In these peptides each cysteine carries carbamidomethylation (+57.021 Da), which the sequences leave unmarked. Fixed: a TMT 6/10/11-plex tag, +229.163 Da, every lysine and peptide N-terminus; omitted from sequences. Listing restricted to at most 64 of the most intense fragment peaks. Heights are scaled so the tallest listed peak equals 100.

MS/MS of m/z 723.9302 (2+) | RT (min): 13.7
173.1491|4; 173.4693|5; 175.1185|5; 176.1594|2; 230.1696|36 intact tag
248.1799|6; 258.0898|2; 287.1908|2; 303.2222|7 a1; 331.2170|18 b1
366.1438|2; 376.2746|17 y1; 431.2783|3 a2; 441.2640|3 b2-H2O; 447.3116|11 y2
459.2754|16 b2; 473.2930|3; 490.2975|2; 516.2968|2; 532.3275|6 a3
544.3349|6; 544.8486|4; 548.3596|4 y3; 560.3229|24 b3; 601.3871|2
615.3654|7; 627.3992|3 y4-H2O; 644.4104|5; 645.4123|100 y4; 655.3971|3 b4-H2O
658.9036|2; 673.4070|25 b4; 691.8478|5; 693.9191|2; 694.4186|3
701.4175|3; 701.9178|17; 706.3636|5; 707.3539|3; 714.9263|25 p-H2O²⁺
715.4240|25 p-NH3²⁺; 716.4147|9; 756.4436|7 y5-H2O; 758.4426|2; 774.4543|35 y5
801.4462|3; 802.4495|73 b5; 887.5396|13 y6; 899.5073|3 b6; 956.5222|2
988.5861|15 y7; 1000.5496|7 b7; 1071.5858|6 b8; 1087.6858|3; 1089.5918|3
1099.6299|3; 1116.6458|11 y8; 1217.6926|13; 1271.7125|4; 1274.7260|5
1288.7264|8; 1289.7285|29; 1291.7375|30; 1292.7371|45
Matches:
* TQTLEPTAK, probability 99%
Formula: C58[13C]8H113N13[15N]2O20 | Monoisotopic mass: 1445.8495 Da | Protein match: ATP synthase subunit 5, mitochondrial (CTHT_0005850, G0RY90) | Residues the ladder does not order: none

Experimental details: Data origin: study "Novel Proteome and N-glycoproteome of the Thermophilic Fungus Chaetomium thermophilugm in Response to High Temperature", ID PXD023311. This one is from Thermochaetoides thermophila. The sample: strain: CGMCC 3.17990; material: mycelium; medium: CCM medium; time: 3 days growth; temperature: 30, 50 and 55 °C mixed in one TMT set; fraction: 18. The digesting enzyme was trypsin. Which instrument and fragmentation? Q Exactive Plus and HCD.